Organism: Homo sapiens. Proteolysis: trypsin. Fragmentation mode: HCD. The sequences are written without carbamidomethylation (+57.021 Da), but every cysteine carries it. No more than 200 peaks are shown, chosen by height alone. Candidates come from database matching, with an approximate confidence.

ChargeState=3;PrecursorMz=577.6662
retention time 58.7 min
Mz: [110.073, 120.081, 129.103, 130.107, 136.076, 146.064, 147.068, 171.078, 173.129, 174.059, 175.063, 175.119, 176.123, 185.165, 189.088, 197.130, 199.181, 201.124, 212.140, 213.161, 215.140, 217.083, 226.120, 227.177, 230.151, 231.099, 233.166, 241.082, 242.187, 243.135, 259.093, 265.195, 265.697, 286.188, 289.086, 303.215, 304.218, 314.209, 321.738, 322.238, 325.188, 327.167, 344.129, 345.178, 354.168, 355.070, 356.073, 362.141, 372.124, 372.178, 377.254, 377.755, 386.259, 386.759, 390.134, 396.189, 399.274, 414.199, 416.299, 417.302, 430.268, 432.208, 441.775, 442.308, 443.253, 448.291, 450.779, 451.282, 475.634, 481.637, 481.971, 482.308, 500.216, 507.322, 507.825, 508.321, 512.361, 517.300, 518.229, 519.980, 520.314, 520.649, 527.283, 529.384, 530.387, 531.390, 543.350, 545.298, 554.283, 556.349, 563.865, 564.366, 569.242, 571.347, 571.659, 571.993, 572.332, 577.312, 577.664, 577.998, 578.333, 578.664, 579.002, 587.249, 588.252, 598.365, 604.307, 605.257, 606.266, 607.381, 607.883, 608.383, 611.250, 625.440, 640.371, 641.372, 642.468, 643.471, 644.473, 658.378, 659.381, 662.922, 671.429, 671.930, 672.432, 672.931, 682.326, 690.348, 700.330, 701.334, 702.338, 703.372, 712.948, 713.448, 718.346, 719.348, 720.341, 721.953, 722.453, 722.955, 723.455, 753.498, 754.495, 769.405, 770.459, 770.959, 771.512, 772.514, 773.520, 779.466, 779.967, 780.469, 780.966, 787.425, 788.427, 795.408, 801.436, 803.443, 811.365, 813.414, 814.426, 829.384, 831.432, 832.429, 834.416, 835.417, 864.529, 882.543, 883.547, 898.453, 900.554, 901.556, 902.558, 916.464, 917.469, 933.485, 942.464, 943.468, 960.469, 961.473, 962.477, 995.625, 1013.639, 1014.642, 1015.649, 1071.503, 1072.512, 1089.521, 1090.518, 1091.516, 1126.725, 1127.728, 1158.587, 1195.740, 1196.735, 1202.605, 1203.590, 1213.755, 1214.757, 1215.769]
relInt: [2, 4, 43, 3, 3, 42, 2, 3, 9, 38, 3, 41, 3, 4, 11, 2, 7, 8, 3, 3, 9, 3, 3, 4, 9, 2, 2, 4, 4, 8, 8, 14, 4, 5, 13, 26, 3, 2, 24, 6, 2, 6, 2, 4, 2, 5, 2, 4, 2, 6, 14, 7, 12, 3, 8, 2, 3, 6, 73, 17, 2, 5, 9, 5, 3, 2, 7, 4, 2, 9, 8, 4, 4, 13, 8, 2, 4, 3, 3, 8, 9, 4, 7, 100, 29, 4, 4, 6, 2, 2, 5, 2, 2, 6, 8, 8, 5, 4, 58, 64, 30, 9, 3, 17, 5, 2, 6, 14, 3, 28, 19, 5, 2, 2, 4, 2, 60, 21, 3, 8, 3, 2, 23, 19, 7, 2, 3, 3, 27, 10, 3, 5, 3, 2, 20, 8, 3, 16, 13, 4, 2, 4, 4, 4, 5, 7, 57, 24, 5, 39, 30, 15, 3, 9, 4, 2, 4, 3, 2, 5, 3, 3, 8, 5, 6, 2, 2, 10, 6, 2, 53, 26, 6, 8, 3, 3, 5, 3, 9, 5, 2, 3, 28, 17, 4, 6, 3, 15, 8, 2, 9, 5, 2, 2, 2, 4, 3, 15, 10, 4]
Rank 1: (ac)-MDTKSILEELLLKR
Est. probability: 99%
Error: +6.9 ppm; Backbone bonds with an ion: 13 of 13; Protein match: Cytoplasmic tyrosine-protein kinase BMX (BMX, P51813); Organism: Homo sapiens
Labelled peaks: 529.384 y4 | 416.299 y3 | 577.998 p^3+ iso1 | 642.468 y5 | 577.664 p^3+ | 771.512 y6 | 900.554 y7 | 146.064 a1 | 175.119 y1 | 779.466 y13^2+ | 174.059 b1 | 779.967 y13^2+ iso1 | 578.333 p^3+ iso2 | 530.387 y4 iso1 | 607.381 y10^2+ | 1013.639 y8 | 700.330 b6-H2O | 303.215 y2 | 901.556 y7 iso1 | 321.738 y5^2+ | 772.514 y6 iso1 | 671.429 y11^2+ | 643.471 y5 iso1 | 718.346 b6 | 607.883 y10^2+ iso1 | 671.930 y11^2+ iso1 | 587.249 b5-H2O | 417.302 y3 iso1 | 1014.642 y8 iso1 | 721.953 y12^2+ | 1089.521 b9 | 1213.755 y10 | 780.469 y13^2+ iso2 | 377.254 y6-H2O^2+ | 605.257 b5 | 265.195 y4^2+ | 289.086 b2 | 507.322 y8^2+ | 722.453 y12^2+ iso1 | 386.259 y6^2+ | 189.088 int. DT-CO | 701.334 b6-H2O iso1 | 1214.757 y10 iso1 | 882.543 y7-H2O | 578.664 p^3+ iso3 | 173.129 int. SI-CO | 441.775 y7-H2O^2+ | 960.469 b8 | 520.314 y13^3+ iso1 | 481.637 y12^3+ | 215.140 int. LE-CO | 230.151 int. TK | 1126.725 y9 | 571.659 p-H2O^3+ | 243.135 int. LE | 481.971 y12^3+ iso1 | 571.993 p-H2O^3+ iso1 | 507.825 y8^2+ iso1 | 1090.518 b9 iso1 | 831.432 b7 | 719.348 b6 iso1 | 259.093 int. EE | 390.134 b3 | 519.980 y13^3+ | 201.124 int. SI | 770.959 y13-NH3^2+ | 199.181 int. IL-CO | 672.432 y11^2+ iso2 | 450.779 y7^2+ | 377.755 y6-H2O^2+ iso1 | 1071.503 b9-H2O | 327.167 int. DTK-H2O | 902.558 y7 iso2 | 322.238 y5^2+ iso1 | 883.547 y7-H2O iso1 | 372.178 int. LEE | 942.464 b8-H2O | 770.459 y13-H2O^2+ | 286.188 y2-NH3 | 813.414 b7-H2O | 432.208 int. DTKS | 588.252 b5-H2O iso1 | 563.865 y9^2+ | 773.520 y6 iso2 | 832.429 b7 iso1 | 608.383 y10^2+ iso2 | 1127.728 y9 iso1 | 961.473 b8 iso1 | 572.332 p-H2O^3+ iso2 | 722.955 y12^2+ iso2 | 520.649 y13^3+ iso2 | 451.282 y7^2+ iso1 | 241.082 int. EE-H2O | 500.216 b4-H2O | 753.498 y6-H2O | 227.177 int. IL | 531.390 y4 iso2 | 512.361 y4-NH3 | 345.178 int. DTK | 1202.605 b10 | 1015.649 y8 iso2 | 242.187 int. LK | 482.308 y12^3+ iso2 | 362.141 a3 | 1215.769 y10 iso2 | 265.697 y4^2+ iso1 | 754.495 y6-H2O iso1 | 606.266 b5 iso1 | 443.253 int. SILE | 212.140 int. TK-H2O | 518.229 b4 | 399.274 y3-NH3 | 644.473 y5 iso2 | 386.759 y6^2+ iso1 | 1072.512 b9-H2O iso1 | 943.468 b8-H2O iso1 | 712.948 y12-H2O^2+ | 304.218 y2 iso1 | 702.338 b6-H2O iso2 | 175.063 b1 iso1 | 780.966 y13^2+ iso3 | 690.348 a6 | 217.083 int. DT | 995.625 y8-H2O | 176.123 y1 iso1 | 372.124 b3-H2O | 564.366 y9^2+ iso1 | 147.068 a1 iso1 | 713.448 y12-H2O^2+ iso1 | 662.922 y11-NH3^2+ | 1196.735 y10-NH3 | 354.168 int. LEE-H2O | 672.931 y11^2+ iso3 | 1091.516 b9 iso2 | 314.209 int. SIL | 231.099 int. EE-CO | 430.268 int. TKSI | 1195.740 y10-H2O | 962.477 b8 iso2 | 625.440 y5-NH3 | 723.455 y12^2+ iso3